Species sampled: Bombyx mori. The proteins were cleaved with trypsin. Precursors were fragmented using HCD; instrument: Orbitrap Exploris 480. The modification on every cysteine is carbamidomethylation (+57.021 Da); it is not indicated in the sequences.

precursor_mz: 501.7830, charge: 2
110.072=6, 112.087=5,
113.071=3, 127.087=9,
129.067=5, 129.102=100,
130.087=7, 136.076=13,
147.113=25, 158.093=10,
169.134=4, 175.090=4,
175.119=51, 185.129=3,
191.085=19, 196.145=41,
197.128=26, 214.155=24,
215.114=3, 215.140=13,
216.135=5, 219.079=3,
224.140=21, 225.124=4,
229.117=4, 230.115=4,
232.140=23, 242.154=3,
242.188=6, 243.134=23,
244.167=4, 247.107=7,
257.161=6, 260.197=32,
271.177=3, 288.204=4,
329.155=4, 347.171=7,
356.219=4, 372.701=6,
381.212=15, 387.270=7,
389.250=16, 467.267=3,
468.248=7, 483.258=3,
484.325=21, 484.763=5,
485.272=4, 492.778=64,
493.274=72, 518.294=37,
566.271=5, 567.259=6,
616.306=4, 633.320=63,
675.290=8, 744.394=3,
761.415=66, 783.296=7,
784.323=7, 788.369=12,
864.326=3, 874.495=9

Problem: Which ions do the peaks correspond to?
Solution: {"175.119": "y1 +R", "288.204": "y2 +I", "389.250": "y3 +T", "518.294": "y4 +E", "633.320": "y5 +D", "761.415": "y6 +K", "381.212": "y6++", "874.495": "y7 +L", "485.272": "b4", "158.093": "y1-NH3", "271.177": "y2-NH3", "744.394": "y6-NH3", "372.701": "y6-NH3++", "224.140": "b2-H2O", "225.124": "b2-NH3", "467.267": "b4-H2O", "468.248": "b4-NH3", "214.155": "a2", "492.778": "p-H2O++", "493.274": "p-NH3++", "197.128": "internal TI-H2O", "215.140": "internal TI", "242.188": "internal LK", "112.087": "immonium R-NH3"}

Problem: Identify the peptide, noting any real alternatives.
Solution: QLKDETIR 0.99